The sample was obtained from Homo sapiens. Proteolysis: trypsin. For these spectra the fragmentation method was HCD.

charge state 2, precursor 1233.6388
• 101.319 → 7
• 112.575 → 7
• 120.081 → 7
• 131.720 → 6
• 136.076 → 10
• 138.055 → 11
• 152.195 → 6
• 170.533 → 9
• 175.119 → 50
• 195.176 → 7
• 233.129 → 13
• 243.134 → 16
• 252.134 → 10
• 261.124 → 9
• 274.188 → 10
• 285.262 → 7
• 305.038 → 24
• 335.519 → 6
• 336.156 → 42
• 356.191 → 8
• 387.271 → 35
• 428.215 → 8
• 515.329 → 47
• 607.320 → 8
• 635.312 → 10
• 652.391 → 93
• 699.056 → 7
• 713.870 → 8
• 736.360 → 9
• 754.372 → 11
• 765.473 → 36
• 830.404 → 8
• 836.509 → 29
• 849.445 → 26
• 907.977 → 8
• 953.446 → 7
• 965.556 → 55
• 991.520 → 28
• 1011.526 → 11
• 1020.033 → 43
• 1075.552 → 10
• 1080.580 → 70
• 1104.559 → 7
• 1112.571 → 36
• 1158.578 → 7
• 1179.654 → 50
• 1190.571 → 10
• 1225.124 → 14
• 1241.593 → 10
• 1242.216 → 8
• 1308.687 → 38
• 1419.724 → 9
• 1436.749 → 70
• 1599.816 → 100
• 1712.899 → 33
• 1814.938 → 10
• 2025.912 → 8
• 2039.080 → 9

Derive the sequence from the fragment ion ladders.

The precursor appears at m/z 1233.6388 with charge 2+; its neutral mass is 2465.263 Da.

With water plus a proton (19.018) as the starting point, the y ladder from the C-terminus reads:
y1 175.119: +156.101 = R
y2 274.188: +99.069 = V
y3 387.271: +113.083 = L/I
y4 515.329: +128.058 = Q
y5 652.391: +137.062 = H
y6 765.473: +113.082 = L/I
y7 836.509: +71.036 = A
y8 965.556: +129.047 = E
y9 1080.580: +115.024 = D
y10 1179.654: +99.074 = V
y11 1308.687: +129.033 = E
y12 1436.749: +128.062 = Q
y13 1599.816: +163.067 = Y
y14 1712.899: +113.083 = L/I
Going from the last y ion to the whole peptide (MH+): 753.37 = residues left unassigned

b series | from N-terminus | start H+ (1.007):
b2 243.134: +242.127 = tentatively E + L/I, or K + N, order unknown
b4 428.215: +185.081 = tentatively A + N, or G + Q, order unknown
b? 754.372: +326.157 = residues left unassigned
b? 1158.578: +404.206 = residues left unassigned

Partial sequence: [242.127 Da][185.081 Da][326.157 Da]LYQEVDEALHQLVR. Any L could be I.

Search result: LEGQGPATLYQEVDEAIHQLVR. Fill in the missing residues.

LE accounts for the 242.127 gap (calc. 242.127).
GQ accounts for the 185.081 gap (calc. 185.080).
GPAT accounts for the 326.157 gap (calc. 326.159).
Total: 2465.255 Da calculated, 2465.263 Da from the precursor.

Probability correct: 99%
Fragment matches:
  136.08 imm. Y
  175.12 y1
  243.13 b2
  274.19 y2
  387.27 y3
  428.22 b4
  515.33 y4
  635.31 b7-H2O
  652.39 y5
  736.36 b8-H2O
  754.37 b8
  765.47 y6
  836.51 y7
  849.45 b9-H2O
  965.56 y8
  991.52 y17²⁺
  1011.53 y18-NH3²⁺
  1020.03 y18²⁺
  1075.55 y19-NH3²⁺
  1080.58 y9
  1112.57 y20²⁺
  1158.58 b11
  1179.65 y10
  1225.12 prec-NH3²⁺
  1308.69 y11
  1419.72 y12-NH3
  1436.75 y12
  1599.82 y13
  1712.90 y14